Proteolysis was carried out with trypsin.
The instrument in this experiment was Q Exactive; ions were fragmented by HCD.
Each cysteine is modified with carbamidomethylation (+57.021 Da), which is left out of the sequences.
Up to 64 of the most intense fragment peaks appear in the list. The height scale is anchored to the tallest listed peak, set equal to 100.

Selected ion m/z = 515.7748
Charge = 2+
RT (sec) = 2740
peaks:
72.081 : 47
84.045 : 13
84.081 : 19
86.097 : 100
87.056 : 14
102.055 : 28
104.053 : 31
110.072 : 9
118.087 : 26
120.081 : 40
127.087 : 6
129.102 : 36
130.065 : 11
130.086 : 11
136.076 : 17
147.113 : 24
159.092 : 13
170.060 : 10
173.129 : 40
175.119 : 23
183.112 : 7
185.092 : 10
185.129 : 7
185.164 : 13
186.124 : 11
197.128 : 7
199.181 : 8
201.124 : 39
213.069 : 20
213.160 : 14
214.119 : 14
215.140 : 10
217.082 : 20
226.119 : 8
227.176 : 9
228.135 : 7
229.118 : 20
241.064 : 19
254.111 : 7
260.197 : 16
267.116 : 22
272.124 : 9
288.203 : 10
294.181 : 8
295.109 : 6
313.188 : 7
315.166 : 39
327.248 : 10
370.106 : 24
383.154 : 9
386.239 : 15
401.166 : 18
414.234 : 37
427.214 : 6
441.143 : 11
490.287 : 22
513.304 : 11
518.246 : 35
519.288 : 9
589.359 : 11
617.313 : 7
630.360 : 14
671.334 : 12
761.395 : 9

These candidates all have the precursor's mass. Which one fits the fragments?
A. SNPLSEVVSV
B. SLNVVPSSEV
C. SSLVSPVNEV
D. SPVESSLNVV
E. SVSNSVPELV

Choose B, SLNVVPSSEV. b and y ions with a match: 1 for A, 7 for B, 1 for C, 2 for D and 2 for E.

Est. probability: 99%
Peak labels: 72.081 -> imm. V, 84.045 -> imm. E-H2O, 86.097 -> imm. L/I, 87.056 -> imm. N, 102.055 -> imm. E, 118.087 -> y1, 173.129 -> a2, 183.112 -> b2-H2O, 201.124 -> b2, 229.118 -> y2-H2O, 272.124 -> int. PSS, 313.188 -> int. NVV, 315.166 -> b3, 386.239 -> a4, 401.166 -> int. PSSE, 414.234 -> b4, 513.304 -> b5, 518.246 -> y5, 617.313 -> y6